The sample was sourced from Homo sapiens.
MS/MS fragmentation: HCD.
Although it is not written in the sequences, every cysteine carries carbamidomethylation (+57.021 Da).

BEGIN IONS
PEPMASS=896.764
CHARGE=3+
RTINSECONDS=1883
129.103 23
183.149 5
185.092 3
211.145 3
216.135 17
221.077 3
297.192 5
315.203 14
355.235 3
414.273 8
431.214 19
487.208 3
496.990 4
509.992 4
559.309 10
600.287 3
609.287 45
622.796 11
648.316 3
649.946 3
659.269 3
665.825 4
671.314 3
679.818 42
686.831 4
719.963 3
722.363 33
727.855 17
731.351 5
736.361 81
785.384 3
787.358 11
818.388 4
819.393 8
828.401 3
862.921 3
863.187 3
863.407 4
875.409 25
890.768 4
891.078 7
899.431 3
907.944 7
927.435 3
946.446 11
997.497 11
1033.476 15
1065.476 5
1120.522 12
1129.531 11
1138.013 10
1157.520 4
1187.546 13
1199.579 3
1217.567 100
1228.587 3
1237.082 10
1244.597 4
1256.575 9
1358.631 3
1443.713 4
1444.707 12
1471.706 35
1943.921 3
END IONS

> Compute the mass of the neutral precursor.
By the relation M = (m/z − 1.00728) × 3, M is 2687.270 Da.

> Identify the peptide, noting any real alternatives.
1) SKVVGDRENGSDNLPSSAGSGDKPLSD (confident)

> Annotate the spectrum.
183.149 = internal-LP-CO | 185.092 = internal-PS | 211.145 = internal-LP | 216.135 = b2 | 221.077 = y2 | 297.192 = b3-H2O | 315.203 = b3 | 414.273 = b4 | 431.214 = y4 | 559.309 = y5 | 600.287 = y13-H2O++ | 609.287 = y13++ | 622.796 = b12++ | 665.825 = y14++ | 671.314 = b13-NH3++ | 679.818 = b13++ | 727.855 = b14-NH3++ | 731.351 = y7 | 736.361 = b14++ | 818.388 = y8 | 819.393 = b16-H2O++ | 828.401 = b16++ | 862.921 = b17-H2O++ | 863.407 = b17-NH3++ | 875.409 = y9 | 890.768 = parent-H2O+++ | 891.078 = parent-NH3+++ | 927.435 = b19-NH3++ | 946.446 = y10 | 1033.476 = y11 | 1065.476 = b22++ | 1120.522 = y12 | 1129.531 = b23++ | 1138.013 = y23++ | 1187.546 = y24++ | 1217.567 = y13 | 1237.082 = y25++ | 1244.597 = b12 | 1358.631 = b13 | 1443.713 = a14 | 1444.707 = y15 | 1471.706 = b14

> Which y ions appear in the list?
y2, y4, y5, y7, y8, y9, y10, y11, y12, y13, y14, y15, y23, y24 and y25.